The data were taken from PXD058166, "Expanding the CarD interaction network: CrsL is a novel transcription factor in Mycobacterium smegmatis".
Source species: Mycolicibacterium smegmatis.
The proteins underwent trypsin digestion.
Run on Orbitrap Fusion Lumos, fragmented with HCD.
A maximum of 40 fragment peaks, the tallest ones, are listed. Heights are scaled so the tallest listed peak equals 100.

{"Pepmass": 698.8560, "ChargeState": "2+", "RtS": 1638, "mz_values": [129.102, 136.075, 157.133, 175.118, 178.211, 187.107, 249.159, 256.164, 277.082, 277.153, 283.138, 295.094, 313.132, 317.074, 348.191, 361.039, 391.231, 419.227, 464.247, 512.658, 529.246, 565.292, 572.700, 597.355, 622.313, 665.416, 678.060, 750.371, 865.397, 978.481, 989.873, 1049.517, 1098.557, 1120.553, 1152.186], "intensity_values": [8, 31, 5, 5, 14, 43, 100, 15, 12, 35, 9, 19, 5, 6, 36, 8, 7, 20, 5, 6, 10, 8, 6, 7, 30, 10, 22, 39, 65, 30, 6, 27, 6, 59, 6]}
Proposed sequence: YIAALDQGTTSTR (99%)
Modified residues: none
Formula: C59H97N17O22
Intensity explained: 71%
Bonds covered: 9 of 12
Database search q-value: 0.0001
Precursor neutral mass: 1395.697 Da
Annotation: 136.075 imm. Y | 175.118 y1 | 249.159 a2 | 256.164 internal-IAA | 277.153 b2 | 348.191 b3 | 391.231 a4 | 419.227 b4 | 464.247 y4 | 565.292 y5 | 622.313 y6 | 750.371 y7 | 865.397 y8 | 978.481 y9 | 1049.517 y10 | 1120.553 y11